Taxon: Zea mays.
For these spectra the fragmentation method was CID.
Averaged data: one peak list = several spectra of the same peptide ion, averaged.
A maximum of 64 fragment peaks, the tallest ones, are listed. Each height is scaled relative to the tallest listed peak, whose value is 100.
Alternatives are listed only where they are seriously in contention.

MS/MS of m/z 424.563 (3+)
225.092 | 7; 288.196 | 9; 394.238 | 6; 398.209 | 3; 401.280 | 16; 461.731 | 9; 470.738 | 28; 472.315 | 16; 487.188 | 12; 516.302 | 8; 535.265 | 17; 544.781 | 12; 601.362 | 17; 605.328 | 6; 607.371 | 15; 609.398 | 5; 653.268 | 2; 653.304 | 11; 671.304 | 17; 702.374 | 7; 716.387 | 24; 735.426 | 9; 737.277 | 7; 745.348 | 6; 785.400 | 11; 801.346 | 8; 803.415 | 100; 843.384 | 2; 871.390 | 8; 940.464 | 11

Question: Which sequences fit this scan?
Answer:
  ALFHSDEALLR | 99%

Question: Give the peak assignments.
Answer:
225.092 → internal HS
288.196 → y2
398.209 → internal LFH
401.280 → y3
461.731 → y8-H2O^2
470.738 → y8^2
472.315 → y4
487.188 → internal FHSD
535.265 → y9-H2O^2
601.362 → y5
653.304 → b6-H2O
671.304 → b6
716.387 → y6
785.400 → y7-H2O
803.415 → y7
843.384 → a8
871.390 → b8
940.464 → y8

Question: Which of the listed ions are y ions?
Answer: y2, y3, y4, y5, y6, y7 and y8.

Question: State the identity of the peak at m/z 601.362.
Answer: The ion observed at m/z 601.362 is y5. It represents the last 5 residues (EALLR), charge 1+.

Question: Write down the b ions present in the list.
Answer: b6 and b8.